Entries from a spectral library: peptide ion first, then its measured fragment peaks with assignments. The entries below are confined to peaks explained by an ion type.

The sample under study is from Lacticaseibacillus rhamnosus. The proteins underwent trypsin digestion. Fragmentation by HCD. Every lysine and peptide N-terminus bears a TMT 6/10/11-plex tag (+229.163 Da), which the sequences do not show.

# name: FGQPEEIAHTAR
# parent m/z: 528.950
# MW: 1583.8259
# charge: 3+
#ProductMz, Relative intensity, label
110.071, 184, Imm-H
158.092, 40, y1-17
175.119, 217, y1
199.108, 134, int. PE-28
209.103, 51, int. AH
227.103, 188, int. PE
230.171, 103, tag ion
239.114, 39, int. HT
242.635, 142, y4^2
246.156, 63, y2
278.154, 127, y5^2
347.203, 182, y3
356.146, 170, int. PEE
377.238, 68, b1
434.260, 144, b2
484.263, 358, y4
512.267, 42, y9^2
512.765, 47, y9^2+i
534.323, 220, a3
545.292, 70, b3-17
555.300, 507, y5
562.318, 999, b3
668.386, 253, y6
788.414, 128, b5
797.426, 258, y7
889.466, 59, a6
900.437, 73, b6-17
908.458, 42, y8-18
917.455, 329, b6
926.468, 127, y8
1023.524, 80, y9
END
Probability correct: 99%

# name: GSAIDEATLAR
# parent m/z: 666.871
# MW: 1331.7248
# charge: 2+
#ProductMz, Relative intensity, label
175.119, 999, y1
229.129, 220, y2-17
230.170, 962, tag ion
287.190, 152, b1
302.134, 267, int. EAT
445.261, 211, b3
531.324, 262, y5
558.344, 279, b4
657.861, 167, p-18^2
658.368, 195, p-18^2+i
660.368, 947, y6
673.371, 944, b5
775.393, 168, y7
802.413, 389, b6
873.451, 391, b7
956.490, 266, b8-18
959.516, 142, y9
974.501, 332, b8
1046.549, 220, y10
END
Probability correct: 99%

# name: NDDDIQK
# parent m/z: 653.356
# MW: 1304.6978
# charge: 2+
#ProductMz, Relative intensity, label
230.170, 999, tag ion
344.214, 267, b1
376.276, 290, y1
459.238, 686, b2
487.306, 148, y2-17
574.268, 246, b3
617.422, 201, y3
732.445, 345, y4
847.473, 571, y5
END
Probability correct: 98%